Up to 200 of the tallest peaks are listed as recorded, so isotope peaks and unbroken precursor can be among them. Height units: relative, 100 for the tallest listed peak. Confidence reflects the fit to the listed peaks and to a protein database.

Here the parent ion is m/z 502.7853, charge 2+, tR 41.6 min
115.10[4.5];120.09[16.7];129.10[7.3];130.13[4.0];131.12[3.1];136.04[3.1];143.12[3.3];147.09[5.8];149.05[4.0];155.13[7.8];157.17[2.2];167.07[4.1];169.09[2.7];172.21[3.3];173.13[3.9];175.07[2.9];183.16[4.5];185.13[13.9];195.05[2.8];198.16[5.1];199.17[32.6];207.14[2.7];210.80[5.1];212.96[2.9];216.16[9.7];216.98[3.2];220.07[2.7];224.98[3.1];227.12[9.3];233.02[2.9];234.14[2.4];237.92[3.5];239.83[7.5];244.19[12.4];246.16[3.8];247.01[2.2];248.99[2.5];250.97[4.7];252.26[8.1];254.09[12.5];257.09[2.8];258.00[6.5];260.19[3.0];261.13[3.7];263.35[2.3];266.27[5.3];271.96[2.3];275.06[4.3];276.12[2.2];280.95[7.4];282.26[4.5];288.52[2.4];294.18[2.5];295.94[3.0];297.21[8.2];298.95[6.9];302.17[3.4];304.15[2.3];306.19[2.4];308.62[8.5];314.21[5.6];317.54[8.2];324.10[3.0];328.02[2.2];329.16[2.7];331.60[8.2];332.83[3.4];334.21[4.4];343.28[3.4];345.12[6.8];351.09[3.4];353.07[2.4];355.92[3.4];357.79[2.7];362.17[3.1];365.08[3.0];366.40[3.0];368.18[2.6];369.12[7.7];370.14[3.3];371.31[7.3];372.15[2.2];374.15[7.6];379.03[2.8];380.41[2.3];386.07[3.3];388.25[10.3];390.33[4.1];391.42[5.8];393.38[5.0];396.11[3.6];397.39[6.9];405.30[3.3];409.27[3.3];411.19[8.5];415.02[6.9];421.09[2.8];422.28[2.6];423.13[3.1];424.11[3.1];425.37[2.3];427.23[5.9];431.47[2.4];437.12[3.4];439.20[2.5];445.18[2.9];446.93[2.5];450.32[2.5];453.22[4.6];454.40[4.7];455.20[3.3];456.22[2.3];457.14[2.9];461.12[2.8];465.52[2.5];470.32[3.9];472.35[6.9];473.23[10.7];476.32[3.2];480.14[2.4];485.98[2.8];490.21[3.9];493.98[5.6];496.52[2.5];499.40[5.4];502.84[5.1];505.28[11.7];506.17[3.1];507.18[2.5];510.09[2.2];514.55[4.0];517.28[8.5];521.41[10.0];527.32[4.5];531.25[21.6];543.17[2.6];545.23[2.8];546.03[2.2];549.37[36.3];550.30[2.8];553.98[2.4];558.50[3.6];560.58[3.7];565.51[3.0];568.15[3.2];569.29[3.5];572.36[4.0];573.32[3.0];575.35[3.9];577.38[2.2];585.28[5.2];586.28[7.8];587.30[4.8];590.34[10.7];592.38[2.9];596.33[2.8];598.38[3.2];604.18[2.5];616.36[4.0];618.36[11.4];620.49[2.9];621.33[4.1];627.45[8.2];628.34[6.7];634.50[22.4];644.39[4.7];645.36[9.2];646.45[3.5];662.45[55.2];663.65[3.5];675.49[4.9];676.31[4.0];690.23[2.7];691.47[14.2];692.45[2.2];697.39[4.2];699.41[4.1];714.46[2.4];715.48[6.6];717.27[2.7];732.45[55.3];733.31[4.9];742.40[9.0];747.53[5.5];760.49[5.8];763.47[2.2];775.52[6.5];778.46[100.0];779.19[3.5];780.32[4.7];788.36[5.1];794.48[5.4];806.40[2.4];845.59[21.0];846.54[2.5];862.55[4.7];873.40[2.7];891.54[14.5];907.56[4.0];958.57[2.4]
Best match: LLSTYLER[Label:13C(6)15N(4)] - 99%
Modifications: a heavy SILAC label on R8 | Elemental formula: C39[13C]6H75N7[15N]4O14 | Monoisotopic mass: 1003.5578 Da | Share of listed intensity explained: 16% | Bond coverage: 4 of 7 | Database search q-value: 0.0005 | Observed mass: 1003.556 Da
Explained peaks:
| m/z | ion |
|---|---|
| 185.13 | y1 |
| 590.34 | y4 |
| 778.46 | y6 |
| 891.54 | y7 |
| 227.12 | b2 |
| 199.17 | a2 |
| 297.21 | y2-NH3 or b3-NH3 |
| 691.47 | b6 or y5 |

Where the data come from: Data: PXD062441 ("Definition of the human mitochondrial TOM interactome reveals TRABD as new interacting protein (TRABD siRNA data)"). Species of origin: Homo sapiens. Recorded for this sample: strain: HEK293 Flp-In T-REx; material: whole cell lysate; medium: SILAC DMEM high glucose with 10% dialyzed FBS; time: 72 h after siRNA transfection; silac mix: TRABD siRNA versus non-targeting siRNA. Cleaved with trypsin. Instrument: Orbitrap Ascend, HCD. The fragment scans are low resolution (about ±0.5 m/z).